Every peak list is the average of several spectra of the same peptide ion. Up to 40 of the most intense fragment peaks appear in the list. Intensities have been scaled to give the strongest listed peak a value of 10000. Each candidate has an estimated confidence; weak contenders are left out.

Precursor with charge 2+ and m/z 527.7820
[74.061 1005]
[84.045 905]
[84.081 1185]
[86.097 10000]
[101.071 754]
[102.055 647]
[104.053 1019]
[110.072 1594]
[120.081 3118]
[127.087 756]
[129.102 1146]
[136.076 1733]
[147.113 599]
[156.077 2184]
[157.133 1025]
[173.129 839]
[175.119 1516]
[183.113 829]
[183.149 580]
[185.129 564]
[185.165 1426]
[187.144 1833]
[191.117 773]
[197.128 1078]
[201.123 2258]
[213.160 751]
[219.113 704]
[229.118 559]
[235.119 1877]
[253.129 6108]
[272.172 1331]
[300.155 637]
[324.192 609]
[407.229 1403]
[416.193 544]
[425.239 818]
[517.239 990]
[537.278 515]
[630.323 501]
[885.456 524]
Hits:
1. Q(-17.03)IVTLTYPH, 0.99
Modified residues: cyclisation to pyroglutamate on Q1; Intensity explained: 65%; Bonds covered: 6 of 8; Protein: Carbamoyl phosphate synthase small chain (carA, P0A6F1); Protein's organism: Escherichia coli
Peaks accounted for: immonium L/I (86.10); y2 (253.13); int(VT) (201.12); y1 (156.08); y2-H2O (235.12); immonium Y (136.08); immonium H (110.07); int(IV-CO) (185.17); b4-H2O (407.23); a2 (197.13); immonium T (74.06); y4 (517.24); a1 (84.05); int(VT-CO) (173.13); int(VT-H2O) (183.11); b4 (425.24); int(IV) (213.16); b3 (324.19); y3 (416.19); y5 (630.32)

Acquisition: Taxon: Escherichia coli. The fragments were produced by HCD.